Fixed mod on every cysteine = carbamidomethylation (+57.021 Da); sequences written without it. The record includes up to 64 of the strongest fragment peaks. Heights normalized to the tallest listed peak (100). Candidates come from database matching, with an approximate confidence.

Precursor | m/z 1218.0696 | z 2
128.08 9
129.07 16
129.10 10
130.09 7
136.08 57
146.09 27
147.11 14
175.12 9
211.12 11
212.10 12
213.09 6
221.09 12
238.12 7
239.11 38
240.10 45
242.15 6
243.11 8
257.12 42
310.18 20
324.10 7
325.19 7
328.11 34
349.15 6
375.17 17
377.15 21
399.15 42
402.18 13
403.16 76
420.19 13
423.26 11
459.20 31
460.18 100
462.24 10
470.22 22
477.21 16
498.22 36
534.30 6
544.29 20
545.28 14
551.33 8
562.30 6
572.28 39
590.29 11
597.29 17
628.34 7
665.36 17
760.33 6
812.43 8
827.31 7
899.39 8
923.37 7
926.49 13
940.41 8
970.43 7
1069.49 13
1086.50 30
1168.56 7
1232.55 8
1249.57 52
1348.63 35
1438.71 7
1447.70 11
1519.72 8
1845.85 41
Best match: QQYGLPDDAVVYCNFNQLYK (very strong)
Modified residues: only the fixed ones | Elemental formula: C110H159N27O34S | Calculated monoisotopic mass: 2434.1263 Da | Mass error: -0.7 ppm | Share of listed intensity explained: 79%
Identified fragments: y1-18 129.10 | y1-17 130.09 | imm. Y 136.08 | y1 147.11 | int(PD) 213.09 | int(YG) 221.09 | b2-18 239.11 | b2-17 240.10 | int(QL) 242.15 | int(NQ) 243.11 | b2 257.12 | y2 310.18 | int(YC) 324.10 | int(PDD) 328.11 | int(QYG) 349.15 | int(PDDA) 399.15 | b3-18 402.18 | b3-17 403.16 | b3 420.19 | y3 423.26 | b4-18 459.20 | b4-17 460.18 | int(QYGL) 462.24 | b4 477.21 | int(PDDAV) 498.22 | y4-17 534.30 | a5 562.30 | b5-18 572.28 | b5 590.29 | int(PDDAVV) 597.29 | y5 665.36 | y6 812.43 | b8-18 899.39 | b9-18 970.43 | b10-18 1069.49 | y8 1086.50 | b11-18 1168.56 | y9-17 1232.55 | y9 1249.57 | y10 1348.63 | y11 1447.70 | y15 1845.85

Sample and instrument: Species in the dataset: Spodoptera frugiperda and Trichoplusia ni. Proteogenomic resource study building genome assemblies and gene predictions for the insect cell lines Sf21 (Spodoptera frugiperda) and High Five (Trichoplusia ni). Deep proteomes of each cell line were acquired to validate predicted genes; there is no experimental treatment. Proteolysis: trypsin. These are deconvoluted peaks, so an ion of higher charge, the precursor included, can appear at its 1+ m/z.